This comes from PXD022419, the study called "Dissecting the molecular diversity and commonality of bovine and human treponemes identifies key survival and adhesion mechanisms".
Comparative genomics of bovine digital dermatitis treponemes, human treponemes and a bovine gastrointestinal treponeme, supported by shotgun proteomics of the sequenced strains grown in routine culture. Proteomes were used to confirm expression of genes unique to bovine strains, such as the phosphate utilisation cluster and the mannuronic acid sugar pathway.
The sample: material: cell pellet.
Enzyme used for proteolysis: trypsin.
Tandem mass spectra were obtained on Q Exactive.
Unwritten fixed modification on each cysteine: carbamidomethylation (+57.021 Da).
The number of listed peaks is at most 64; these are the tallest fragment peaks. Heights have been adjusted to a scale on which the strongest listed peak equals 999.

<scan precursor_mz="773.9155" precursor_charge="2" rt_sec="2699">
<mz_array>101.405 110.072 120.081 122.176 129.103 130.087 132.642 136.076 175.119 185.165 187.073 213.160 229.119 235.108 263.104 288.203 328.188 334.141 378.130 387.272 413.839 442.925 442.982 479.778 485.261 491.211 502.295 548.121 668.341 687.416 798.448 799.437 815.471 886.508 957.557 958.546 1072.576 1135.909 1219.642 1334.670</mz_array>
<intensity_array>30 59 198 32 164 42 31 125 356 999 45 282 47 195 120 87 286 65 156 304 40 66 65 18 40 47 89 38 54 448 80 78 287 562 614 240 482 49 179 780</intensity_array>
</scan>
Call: VIDFDAAQGKDVLR
Confidence: almost certain
Other candidates: none close
Modifications: none
Backbone bonds with an ion: 11 of 13
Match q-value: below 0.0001
Observed mass: 1545.816 Da
Explained peaks: 120.08 = imm F; 175.12 = y1; 185.17 = a2; 187.07 = internal DA; 213.16 = b2; 229.12 = internal ID; 235.11 = internal DF-CO; 263.10 = internal DF; 288.20 = y2; 328.19 = b3; 334.14 = internal FDA; 378.13 = internal DFD; 387.27 = y3; 491.21 = internal IDFD; 502.30 = y4; 687.42 = y6; 798.45 = y7-NH3; 815.47 = y7; 886.51 = y8; 957.56 = y9; 1072.58 = y10; 1219.64 = y11; 1334.67 = y12